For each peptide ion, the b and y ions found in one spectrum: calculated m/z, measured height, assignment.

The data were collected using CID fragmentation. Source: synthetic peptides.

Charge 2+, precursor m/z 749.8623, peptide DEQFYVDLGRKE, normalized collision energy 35
245.077 90 b2
276.155 70 y2
373.135 240 b3
408.732 10 y7(2+)
432.257 50 y3
489.278 320 y4
490.264 100 y8(2+)
520.204 300 b4
563.798 80 y9(2+)
602.362 999 y5
612.288 50 b10(2+)
627.828 220 y10(2+)
676.336 100 b11(2+)
683.267 569 b5
692.349 929 y11(2+)
717.389 909 y6
782.336 180 b6
816.457 599 y7
897.362 180 b7
979.521 759 y8
1010.447 60 b8
1067.468 30 b9
1126.589 320 y9
1223.569 160 b10
1254.648 20 y10

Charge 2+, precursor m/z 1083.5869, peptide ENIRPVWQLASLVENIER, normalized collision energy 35
417.246 15 y3
513.278 179 b4
515.780 30 y9(2+)
531.289 298 y4
568.814 45 b9(2+)
604.333 30 b10(2+)
660.331 60 y5
704.391 15 b12(2+)
709.399 45 b6
759.400 89 y6
827.452 30 y14(2+)
872.484 75 y7
895.478 89 b7
905.502 75 y15(2+)
959.516 134 y8
962.044 104 y16(2+)
996.531 30 b17(2+)
1019.066 999 y17(2+)
1023.537 89 b8
1030.553 194 y9
1136.621 89 b9
1143.637 164 y10
1207.658 119 b10
1271.695 134 y11
1294.690 75 b11
1407.774 104 b12
1457.775 194 y12
1506.843 134 b13
1556.843 30 y13
1635.885 328 b14
1653.896 701 y14
1749.928 45 b15
1863.012 45 b16
1992.055 239 b17

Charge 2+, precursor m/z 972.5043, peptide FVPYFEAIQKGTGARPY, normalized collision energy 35
563.294 20 y5
664.341 20 y6
719.378 20 y13(2+)
719.872 20 b13(2+)
721.363 130 y7
833.441 50 b15(2+)
849.458 999 y8
898.970 20 y16(2+)
977.516 50 y9
1090.600 40 y10
1161.637 50 y11
1290.680 40 y12
1437.749 20 y13
1438.737 20 b13
1697.865 20 y15

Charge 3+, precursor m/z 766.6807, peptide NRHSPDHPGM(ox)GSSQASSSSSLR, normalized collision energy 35
271.151 72 b2
354.165 12 b6(2+)
375.235 36 y3
408.210 60 b3
422.694 72 b7(2+)
462.267 36 y4
471.220 24 b8(2+)
495.242 120 b4
499.731 24 b9(2+)
549.299 96 y5
573.249 48 b10(2+)
577.276 24 y12(2+)
592.295 60 b5
601.760 36 b11(2+)
636.331 144 y6
645.276 48 b12(2+)
650.794 60 y13(2+)
679.304 36 y14(2+)
688.792 96 b13(2+)
707.322 590 b6
723.363 277 y7
727.831 891 y15(2+)
752.821 48 b14(2+)
788.339 72 b15(2+)
794.400 156 y8
796.360 241 y16(2+)
844.381 999 b7
875.372 24 b17(2+)
902.400 96 y18(2+)
918.888 12 b18(2+)
922.459 84 y9
945.916 24 y19(2+)
962.404 12 b19(2+)
1009.491 24 y10
1014.445 72 y20(2+)
1062.462 48 b21(2+)
1096.523 96 y11
1153.544 84 y12
1300.580 12 y13
1357.601 48 y14
1454.654 48 y15

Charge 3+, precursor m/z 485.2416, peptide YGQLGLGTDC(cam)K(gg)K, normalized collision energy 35
147.113 50 y1
221.092 230 b2
275.144 90 y3(2+)
332.658 110 y4(2+)
349.151 410 b3
383.182 230 y5(2+)
389.251 50 y2
411.692 819 y6(2+)
462.235 340 b4
468.234 270 y7(2+)
496.745 609 y8(2+)
519.256 200 b5
549.281 240 y3
553.287 889 y9(2+)
617.316 400 y10(2+)
632.340 210 b6
645.827 999 y11(2+)
654.306 100 b11(2+)
664.308 260 y4
689.362 50 b7
765.356 100 y5
790.409 10 b8
822.377 130 y6
905.436 20 b9

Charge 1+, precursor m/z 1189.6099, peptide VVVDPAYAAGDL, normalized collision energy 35
375.187 20 y4
446.225 50 y5
581.329 90 b6
609.288 100 y6
744.393 490 b7
777.378 749 y8
815.430 599 b8
886.467 759 b9
892.405 330 y9
943.488 360 b10
991.473 140 y10
1058.515 999 b11

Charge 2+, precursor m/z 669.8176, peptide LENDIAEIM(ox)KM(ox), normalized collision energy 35
243.134 110 b2
294.148 130 y2
342.159 10 y5(2+)
357.177 40 b3
377.677 60 y6(2+)
441.184 270 y3
472.204 240 b4
548.754 130 y9(2+)
554.268 370 y4
585.288 240 b5
587.295 10 b10(2+)
613.276 40 y10(2+)
656.325 130 b6
683.310 350 y5
754.347 999 y6
785.368 130 b7
867.431 210 y7
898.452 110 b8
982.458 110 y8
1045.487 110 b9
1096.501 260 y9
1173.582 160 b10

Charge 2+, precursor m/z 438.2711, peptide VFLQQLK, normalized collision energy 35
147.113 20 y1
247.144 330 b2
260.197 20 y2
315.203 40 y5(2+)
360.228 50 b3
388.255 90 y3
488.287 20 b4
516.314 170 y4
616.345 10 b5
629.398 999 y5
729.429 40 b6
776.466 110 y6

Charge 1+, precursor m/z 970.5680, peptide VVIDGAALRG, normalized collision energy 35
487.299 20 y5
544.320 999 y6
626.351 30 b7
659.347 20 y7
772.431 10 y8
871.500 10 y9
895.536 180 b9

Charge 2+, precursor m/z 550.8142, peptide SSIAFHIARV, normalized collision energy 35
175.071 20 b2
274.187 90 y2
288.155 160 b3
298.187 150 y5(2+)
345.224 340 y3
359.193 160 b4
371.722 160 y6(2+)
407.240 430 y7(2+)
414.224 40 b8(2+)
458.309 490 y4
463.782 639 y8(2+)
492.275 999 b9(2+)
506.261 100 b5
507.298 140 y9(2+)
595.367 929 y5
643.320 210 b6
742.436 809 y6
756.404 200 b7
813.473 549 y7
827.441 110 b8
926.557 60 y8
983.542 10 b9

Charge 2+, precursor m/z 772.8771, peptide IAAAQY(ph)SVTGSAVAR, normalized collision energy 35
246.156 140 y2
256.166 70 b3
327.203 100 b4
345.224 160 y3
416.262 230 y4
424.235 10 y9(2+)
455.261 100 b5
503.294 300 y5
545.750 10 y10(2+)
560.315 999 y6
609.779 290 y11(2+)
645.298 649 y12(2+)
661.363 949 y7
680.816 500 y13(2+)
698.291 290 b6
716.335 130 y14(2+)
760.431 220 y8
785.323 40 b7
847.463 679 y9
884.391 290 b8
985.439 240 b9
1042.460 90 b10
1090.493 839 y10
1129.493 80 b11
1200.530 130 b12
1218.551 210 y11
1289.589 170 y12
1299.598 300 b13
1360.626 70 y13
1370.635 120 b14

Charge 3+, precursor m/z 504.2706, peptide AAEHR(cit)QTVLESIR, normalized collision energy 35
175.119 60 y1
272.124 10 b3
288.203 40 y2
309.184 150 y5(2+)
347.667 40 b6(2+)
358.719 60 y6(2+)
375.235 260 y3
398.191 140 b7(2+)
409.183 40 b4
447.725 450 b8(2+)
473.272 50 y8(2+)
504.278 20 y4
551.814 20 y9(2+)
568.788 130 b10(2+)
612.304 40 b11(2+)
617.362 999 y5
620.344 20 y10(2+)
668.846 10 b12(2+)
684.865 40 y11(2+)
694.327 40 b6
716.430 130 y6
795.374 90 b7
817.478 40 y7
894.443 130 b8

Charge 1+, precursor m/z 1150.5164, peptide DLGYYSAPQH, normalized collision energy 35
381.188 999 y3
452.225 170 y4
539.257 250 y5
612.266 40 b5
699.298 20 b6
702.321 220 y6
770.336 200 b7
865.384 130 y7
867.388 30 b8
922.405 330 y8
995.447 130 b9
1035.489 709 y9